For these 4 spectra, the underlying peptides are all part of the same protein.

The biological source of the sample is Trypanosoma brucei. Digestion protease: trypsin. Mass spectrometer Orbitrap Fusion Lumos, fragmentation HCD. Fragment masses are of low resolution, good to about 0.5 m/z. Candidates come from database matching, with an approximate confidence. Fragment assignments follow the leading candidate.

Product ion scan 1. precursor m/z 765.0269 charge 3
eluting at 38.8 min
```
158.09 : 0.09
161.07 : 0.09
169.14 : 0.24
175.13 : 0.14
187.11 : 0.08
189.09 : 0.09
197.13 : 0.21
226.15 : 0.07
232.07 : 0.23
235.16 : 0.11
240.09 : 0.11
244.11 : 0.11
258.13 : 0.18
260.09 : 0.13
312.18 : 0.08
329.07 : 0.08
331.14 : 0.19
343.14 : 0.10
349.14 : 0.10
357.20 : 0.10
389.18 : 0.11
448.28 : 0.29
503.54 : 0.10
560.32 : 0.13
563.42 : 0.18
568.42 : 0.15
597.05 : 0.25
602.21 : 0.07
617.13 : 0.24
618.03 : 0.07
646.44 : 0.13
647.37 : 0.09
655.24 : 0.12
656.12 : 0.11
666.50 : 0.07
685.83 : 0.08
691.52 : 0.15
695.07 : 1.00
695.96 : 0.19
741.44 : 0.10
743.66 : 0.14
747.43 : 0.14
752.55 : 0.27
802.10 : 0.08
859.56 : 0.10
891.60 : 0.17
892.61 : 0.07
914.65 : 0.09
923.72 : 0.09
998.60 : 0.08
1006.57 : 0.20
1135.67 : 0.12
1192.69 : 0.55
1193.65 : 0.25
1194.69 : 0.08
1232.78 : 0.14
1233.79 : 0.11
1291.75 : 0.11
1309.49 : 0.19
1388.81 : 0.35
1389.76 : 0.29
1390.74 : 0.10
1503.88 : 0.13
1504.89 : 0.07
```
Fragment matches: y1 = 175.13, y5 = 563.42, y6 = 691.52, y8 = 891.60, y9 = 1006.57, y10 = 1135.67, y10^2 = 568.42, y11 = 1192.69, y11^2 = 597.05, y12 = 1291.75, y12^2 = 646.44, y13 = 1388.81, y13^2 = 695.07, y14 = 1503.88, y14^2 = 752.55, b2 = 189.09, b3 = 349.14, y14-H2O^2 = 743.66, b3-H2O = 331.14, b4 or y4 = 448.28, b17-H2O^2 or y17-H2O^2 = 914.65, y17^2 or b17^2 = 923.72, y8 isotope = 892.61, y11 isotope = 1193.65, y13 isotope = 1389.76, y14 isotope = 1504.89
Possible peptides:
- TSC[Carbamidomethyl]VENVDPVGEDSLKDSSVR | confident

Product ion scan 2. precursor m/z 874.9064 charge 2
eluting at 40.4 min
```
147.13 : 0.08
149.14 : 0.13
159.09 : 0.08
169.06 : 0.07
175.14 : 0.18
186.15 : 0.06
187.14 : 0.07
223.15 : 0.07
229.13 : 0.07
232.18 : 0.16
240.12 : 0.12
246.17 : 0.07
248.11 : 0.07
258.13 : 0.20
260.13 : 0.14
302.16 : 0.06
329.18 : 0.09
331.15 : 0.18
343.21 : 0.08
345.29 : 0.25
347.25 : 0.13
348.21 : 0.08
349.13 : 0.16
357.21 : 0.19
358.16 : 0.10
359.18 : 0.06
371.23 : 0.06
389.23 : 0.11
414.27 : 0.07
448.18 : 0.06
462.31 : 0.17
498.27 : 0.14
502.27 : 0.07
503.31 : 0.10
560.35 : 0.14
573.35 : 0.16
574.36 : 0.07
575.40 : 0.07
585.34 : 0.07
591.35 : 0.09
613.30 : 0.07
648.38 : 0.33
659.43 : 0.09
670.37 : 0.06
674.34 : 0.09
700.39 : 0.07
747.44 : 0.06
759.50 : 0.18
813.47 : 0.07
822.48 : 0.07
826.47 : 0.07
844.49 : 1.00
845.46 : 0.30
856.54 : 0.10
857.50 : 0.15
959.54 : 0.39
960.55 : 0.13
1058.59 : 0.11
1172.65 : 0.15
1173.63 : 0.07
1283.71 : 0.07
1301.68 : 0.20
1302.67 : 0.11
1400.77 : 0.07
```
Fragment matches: y1 = 147.13, y2 = 260.13, y3 = 347.25, y4 = 462.31, y5 = 591.35, y6 = 648.38, y7 = 747.44, y8 = 844.49, y9 = 959.54, y10 = 1058.59, y11 = 1172.65, y12 = 1301.68, y13 = 1400.77, b3 = 349.13, b4 = 448.18, y3-H2O = 329.18, y5-H2O = 573.35, y8-H2O = 826.47, y12-H2O = 1283.71, b3-H2O = 331.15, b6-NH3 = 674.34, y8 isotope = 845.46, y9 isotope = 960.55, y11 isotope = 1173.63, y12 isotope = 1302.67
Possible peptides:
- TSC[Carbamidomethyl]VENVDPVGEDSLK | confident

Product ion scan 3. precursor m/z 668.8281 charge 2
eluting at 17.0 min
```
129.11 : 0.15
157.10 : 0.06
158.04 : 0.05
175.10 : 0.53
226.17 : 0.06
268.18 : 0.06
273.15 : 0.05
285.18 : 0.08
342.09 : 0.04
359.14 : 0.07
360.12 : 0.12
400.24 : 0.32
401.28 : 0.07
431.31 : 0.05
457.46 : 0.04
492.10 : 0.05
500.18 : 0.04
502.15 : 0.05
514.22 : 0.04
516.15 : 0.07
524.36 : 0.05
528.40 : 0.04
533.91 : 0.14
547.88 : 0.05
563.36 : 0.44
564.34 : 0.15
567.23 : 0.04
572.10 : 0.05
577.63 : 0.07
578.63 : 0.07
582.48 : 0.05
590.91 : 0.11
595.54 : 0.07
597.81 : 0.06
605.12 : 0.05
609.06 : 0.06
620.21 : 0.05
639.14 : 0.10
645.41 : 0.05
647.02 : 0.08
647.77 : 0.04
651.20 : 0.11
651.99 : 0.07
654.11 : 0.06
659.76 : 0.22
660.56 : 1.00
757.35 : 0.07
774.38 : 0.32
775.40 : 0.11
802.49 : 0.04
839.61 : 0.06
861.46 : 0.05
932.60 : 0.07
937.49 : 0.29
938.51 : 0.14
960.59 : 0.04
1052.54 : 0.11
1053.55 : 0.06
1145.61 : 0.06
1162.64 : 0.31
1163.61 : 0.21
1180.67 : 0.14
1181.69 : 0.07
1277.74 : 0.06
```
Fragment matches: y1 = 175.10, y5 = 563.36, y9 = 937.49, y10 = 1052.54, y11 = 1180.67, y11^2 = 590.91, b2 = 285.18, b3 = 400.24, b7 = 774.38, b8 = 861.46, b9 = 960.59, b11 = 1162.64, y1-H2O = 157.10, y2-NH3 = 273.15, y3-NH3 = 360.12, b2-NH3 = 268.18, b7-NH3 = 757.35, b11-NH3 = 1145.61, a1 = 129.11, a9 = 932.60, precursor-H2O^2 = 659.76, b3 isotope = 401.28, y5 isotope = 564.34, b7 isotope = 775.40, y9 isotope = 938.51, y10 isotope = 1053.55, b11 isotope = 1163.61, y11 isotope = 1181.69
Possible peptides:
- RKDATSDSVSDR | confident

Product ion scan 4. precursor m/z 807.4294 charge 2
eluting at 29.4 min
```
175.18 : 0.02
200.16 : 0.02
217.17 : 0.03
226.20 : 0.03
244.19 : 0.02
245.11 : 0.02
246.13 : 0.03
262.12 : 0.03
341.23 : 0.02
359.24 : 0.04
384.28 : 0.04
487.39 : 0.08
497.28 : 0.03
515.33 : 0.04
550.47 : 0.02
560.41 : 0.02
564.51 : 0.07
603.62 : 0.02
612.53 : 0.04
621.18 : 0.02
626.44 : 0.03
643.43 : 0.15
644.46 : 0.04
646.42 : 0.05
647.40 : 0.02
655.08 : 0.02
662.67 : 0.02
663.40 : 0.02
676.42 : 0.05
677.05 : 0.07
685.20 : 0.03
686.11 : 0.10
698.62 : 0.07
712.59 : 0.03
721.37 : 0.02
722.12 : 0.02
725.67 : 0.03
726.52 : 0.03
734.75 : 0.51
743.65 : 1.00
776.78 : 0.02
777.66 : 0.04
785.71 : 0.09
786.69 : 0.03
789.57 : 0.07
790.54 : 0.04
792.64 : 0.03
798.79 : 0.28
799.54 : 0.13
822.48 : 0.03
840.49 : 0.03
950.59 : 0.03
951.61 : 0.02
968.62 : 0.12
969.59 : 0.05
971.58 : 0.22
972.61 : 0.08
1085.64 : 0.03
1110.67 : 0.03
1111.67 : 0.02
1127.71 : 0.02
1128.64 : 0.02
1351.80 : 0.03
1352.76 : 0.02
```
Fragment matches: y2 = 262.12, y4 = 487.39, y5 = 643.43, y8 = 968.62, b3 = 246.13, b6 = 646.42, b7 = 743.65, b9 = 971.58, b10 = 1127.71, b12 = 1352.76, b13^2 = 734.75, y2-H2O = 244.19, y2-NH3 = 245.11, y5-NH3 = 626.44, y8-H2O = 950.59, y11-NH3 = 1351.80, b10-NH3 = 1110.67, precursor-H2O^2 = 798.79, y5 isotope = 644.46, b6 isotope = 647.40, y8 isotope = 969.59, b9 isotope = 972.61, b10-NH3 isotope = 1111.67, b10 isotope = 1128.64
Possible peptides:
- SGTPFRPLDRPQDK | confident

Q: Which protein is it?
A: Uncharacterized protein (Tb09.160.0760, Q38FW3).

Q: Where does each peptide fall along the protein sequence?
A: TSCVENVDPVGEDSLK (24-39), TSCVENVDPVGEDSLKDSSVR (24-44), RKDATSDSVSDR (102-113), SGTPFRPLDRPQDK (310-323).

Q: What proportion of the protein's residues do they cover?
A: 47 of its 407 residues (12%).